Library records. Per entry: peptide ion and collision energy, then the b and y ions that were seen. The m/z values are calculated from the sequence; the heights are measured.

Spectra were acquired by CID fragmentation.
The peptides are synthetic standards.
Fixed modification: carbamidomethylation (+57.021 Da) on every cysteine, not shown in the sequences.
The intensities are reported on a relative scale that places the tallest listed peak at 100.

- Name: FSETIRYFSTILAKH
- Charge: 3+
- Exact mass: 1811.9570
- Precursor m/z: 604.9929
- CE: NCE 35
# m/z;int [%];label
725.414;100;y12++
789.936;86;y13++
833.452;74;y14++
829.451;65;b14++
581.377;40;y5
468.293;33;y4
522.761;30;b8++
769.457;29;y7
578.282;27;b5
566.277;25;b9++
540.298;18;y9++
235.108;16;b2
682.425;15;y6
465.198;15;b4
765.404;13;b13++
284.172;13;y2
734.383;13;b6
673.343;13;b11++
618.348;12;y10++
341.716;11;y6++
355.209;10;y3
897.446;9;b7
616.801;9;b10++
449.227;8;b7++
385.232;7;y7++
1232.595;7;b10
1044.515;5;b8
291.192;5;y5++
729.885;5;b12++
1529.800;4;b13
364.150;4;b3
1131.547;4;b9
1079.588;2;y9
916.525;2;y8
1345.679;2;b11
1458.763;1;b12
1348.774;1;y11
178.108;1;y3++
1235.690;1;y10
$$$$

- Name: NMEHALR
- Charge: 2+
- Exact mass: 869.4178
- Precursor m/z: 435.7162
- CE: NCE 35
# m/z;int [%];label
625.342;100;y5
496.299;67;y4
378.695;40;y6++
246.091;27;b2
359.240;25;y3
375.133;24;b3
288.203;12;y2
696.313;8;b6
512.192;8;b4
175.119;7;y1
313.174;7;y5++
583.229;7;b5
248.653;6;y4++
756.382;3;y6
$$$$

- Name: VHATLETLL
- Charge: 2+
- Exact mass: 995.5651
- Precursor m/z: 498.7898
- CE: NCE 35
# m/z;int [%];label
433.243;100;b8++
865.478;49;b8
752.394;48;b7
651.346;18;b6
245.186;9;y2
376.701;9;b7++
346.234;8;y3
522.303;6;b5
475.276;5;y4
409.219;2;b4
588.360;1;y5
237.135;1;b2
308.172;1;b3
449.256;1;y8++
760.445;1;y7
689.408;1;y6
326.177;1;b6++
261.655;1;b5++
897.504;1;y8
$$$$

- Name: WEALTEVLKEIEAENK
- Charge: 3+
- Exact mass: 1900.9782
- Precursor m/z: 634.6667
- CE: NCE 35
# m/z;int [%];label
793.935;100;y14++
858.457;20;y15++
758.417;16;y13++
701.875;10;y12++
316.129;9;b2
590.278;9;y5
461.235;4;y4
703.362;4;y6
832.405;4;y7
586.830;3;y10++
651.351;3;y11++
387.166;2;b3
261.156;2;y2
480.753;2;y8++
352.185;1;y6++
537.295;1;y9++
600.319;1;b10++
500.250;1;b4
821.422;1;b14++
829.409;1;b7
390.198;1;y3
721.382;1;b12++
756.901;1;b13++
942.493;1;b8
601.298;1;b5
960.500;1;y8
656.861;1;b11++
1199.631;1;b10
730.341;1;b6
1312.715;1;b11
1070.588;1;b9
295.643;1;y5++
535.798;1;b9++
1073.584;1;y9
1441.757;1;b12
231.121;1;y4++
1515.826;1;y13
1172.652;1;y10
416.706;1;y7++
$$$$

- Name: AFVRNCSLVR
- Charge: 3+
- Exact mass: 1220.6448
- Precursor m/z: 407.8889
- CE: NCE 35
# m/z;int [%];label
502.277;100;y8++
219.113;10;b2
452.743;8;y7++
387.271;7;y3
575.811;6;y9++
474.282;6;b4
474.303;6;y4
374.682;4;b6++
374.692;4;y6++
274.187;3;y2
588.325;3;b5
418.198;2;b7++
237.645;1;b4++
237.655;1;y4++
318.181;1;b3
294.666;1;b5++
175.119;1;y1
317.671;1;y5++
748.356;1;b6
748.377;1;y6
524.274;1;b9++
634.334;1;y5
835.388;1;b7
194.139;1;y3++
948.472;1;b8
$$$$

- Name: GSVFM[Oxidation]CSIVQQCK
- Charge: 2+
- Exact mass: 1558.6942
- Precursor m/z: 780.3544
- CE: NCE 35
# m/z;int [%];label
563.261;100;y4
662.329;90;y5
658.793;89;y10++
1022.476;59;y8
997.448;54;b9
862.445;40;y7
1125.507;36;b10
1169.511;36;y9
435.202;30;y3
1253.565;26;b11
898.380;25;b8
708.328;19;y11++
751.844;18;y12++
1413.596;15;b12
307.143;15;y2
585.259;12;y9++
1316.580;11;y10
698.264;10;b6
538.233;8;b5
391.198;4;b4
775.413;1;y6
785.296;1;b7
244.129;1;b3
1415.648;1;y11
388.210;1;y6++
$$$$

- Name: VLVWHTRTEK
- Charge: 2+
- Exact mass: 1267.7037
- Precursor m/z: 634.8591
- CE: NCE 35
# m/z;int [%];label
528.783;100;y8++
771.411;85;y6
957.490;66;y7
479.249;58;y7++
561.806;37;b9++
276.155;35;y2
1056.558;23;y8
213.160;22;b2
585.325;22;y9++
1122.605;18;b9
533.304;16;y4
312.228;15;b3
377.203;15;y3
498.307;13;b4
993.563;13;b8
892.515;13;b7
386.209;10;y6++
736.414;9;b6
497.285;4;b8++
446.761;4;b7++
368.711;3;b6++
318.187;1;b5++
1169.643;1;y9
635.366;1;b5
$$$$

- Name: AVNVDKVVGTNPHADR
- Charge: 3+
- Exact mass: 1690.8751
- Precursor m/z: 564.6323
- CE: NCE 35
# m/z;int [%];label
761.392;100;y14++
654.836;51;y12++
595.295;45;y5
597.323;26;y11++
597.828;26;b12++
298.151;25;y5++
704.371;22;y13++
533.275;20;y10++
759.389;19;b15++
498.242;18;y4
434.207;18;y8++
726.414;17;b7
867.407;15;y8
483.741;14;y9++
361.183;13;y3
285.156;13;b3
384.224;13;b4
709.338;12;y6
499.251;10;b5
825.483;9;b8
966.475;8;y9
175.119;7;y1
549.301;7;b11++
627.346;6;b6
492.280;6;b10++
1097.595;6;b11
249.625;6;y4++
355.172;5;y6++
666.357;5;b13++
983.552;5;b10
810.385;4;y7
441.756;4;b9++
882.504;4;b9
171.113;4;b2
290.146;3;y2
1065.544;2;y10
405.696;2;y7++
413.245;2;b8++
314.177;2;b6++
181.095;1;y3++
1308.666;1;y12
1331.707;1;b13
1402.744;1;b14
$$$$

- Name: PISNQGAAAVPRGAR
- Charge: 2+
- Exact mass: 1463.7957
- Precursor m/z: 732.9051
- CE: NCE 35
# m/z;int [%];label
627.837;100;y13++
668.336;83;b7
556.331;64;y5
1290.691;52;b14
684.379;47;y14++
540.278;45;b5
909.479;43;b10
610.331;39;b13++
584.321;38;y12++
925.533;33;y10
645.849;26;b14++
655.400;25;y6
1162.633;24;b12
527.299;23;y11++
797.474;20;y8
399.241;20;y8++
412.219;18;b4
298.176;18;b3
726.437;18;y7
810.410;14;b9
1053.591;13;y11
459.279;13;y4
303.178;12;y3
1006.532;11;b11
463.270;11;y10++
1167.634;8;y12
868.511;8;y9
739.373;6;b8
1254.666;6;y13
211.144;4;b2
1219.654;4;b13
1367.750;2;y14
246.156;2;y2
$$$$

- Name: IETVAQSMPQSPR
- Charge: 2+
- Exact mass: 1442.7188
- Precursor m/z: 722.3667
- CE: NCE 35
# m/z;int [%];label
584.315;100;y5
802.388;29;y7
860.418;28;b8
1001.483;19;y9
930.446;19;y8
715.356;18;y6
601.303;11;y11++
1172.562;11;b11
642.346;9;b6
272.172;8;y2
359.204;7;y3
1085.530;6;b10
1100.552;4;y10
514.287;4;b5
1201.599;4;y11
344.182;3;b3
443.250;3;b4
501.245;3;y9++
243.134;2;b2
729.378;2;b7
487.262;2;y4
401.697;2;y7++
665.825;1;y12++
957.471;1;b9
1269.614;1;b12
550.779;1;y10++
358.181;1;y6++
$$$$

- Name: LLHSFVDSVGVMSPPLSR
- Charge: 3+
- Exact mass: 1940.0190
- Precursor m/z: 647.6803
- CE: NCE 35
# m/z;int [%];label
569.341;100;y5
656.373;62;y6
686.850;38;b13++
787.413;37;y7
577.814;34;b11++
1055.552;13;b10
472.255;13;y9++
472.288;13;y4
285.174;12;y5++
943.503;11;y9
499.769;10;b9++
528.280;10;b10++
1154.620;10;b11
394.210;9;y7++
840.445;9;b16++
998.531;7;b9
598.335;6;b5
857.933;5;y16++
443.744;5;y8++
886.482;5;y8
789.403;4;y15++
328.690;4;y6++
521.789;4;y10++
812.430;4;b7
735.376;4;b14++
262.151;3;y2
783.903;3;b15++
899.462;3;b8
697.403;3;b6
883.961;3;b17++
1372.693;3;b13
375.235;3;y3
565.305;3;y11++
450.235;2;b8++
451.266;2;b4
364.234;2;b3
622.819;2;y12++
1285.661;2;b12
227.175;1;b2
226.137;1;b4++
1129.603;1;y11
349.205;1;b6++
1042.571;1;y10
643.334;1;b12++
1343.699;1;y13
1244.630;1;y12
$$$$

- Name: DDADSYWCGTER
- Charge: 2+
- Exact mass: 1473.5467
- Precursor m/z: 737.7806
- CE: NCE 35
# m/z;int [%];label
808.341;100;y6
622.261;67;y5
462.231;45;y4
971.404;40;y7
1058.436;36;y8
667.221;35;b6
853.300;32;b7
622.754;26;y10++
1013.331;25;b8
1173.463;19;y9
417.125;13;b4
504.157;12;b5
302.098;7;b3
405.209;6;y3
486.206;5;y7++
231.061;5;b2
1171.400;5;b10
304.162;4;y2
1300.442;3;b11
1070.352;3;b9
680.267;3;y11++
1244.500;2;y10
587.235;2;y9++
529.722;1;y8++
$$$$

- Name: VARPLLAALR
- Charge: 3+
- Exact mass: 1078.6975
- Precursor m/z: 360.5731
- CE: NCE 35
# m/z;int [%];label
430.277;100;y4
325.721;98;b6++
537.351;41;b5
490.822;36;y9++
215.642;27;y4++
650.435;26;b6
288.203;26;y2
455.303;23;y8++
175.119;18;y1
396.758;15;b8++
272.184;12;y5++
269.179;10;b5++
543.361;7;y5
327.214;4;b3
721.472;4;b7
180.124;3;y3++
171.113;3;b2
453.300;1;b9++
377.253;1;y7++
212.637;1;b4++
792.509;1;b8
144.605;1;y2++
424.267;1;b4
753.498;1;y7
656.445;1;y6
164.111;1;b3++
361.240;1;b7++
359.240;1;y3
$$$$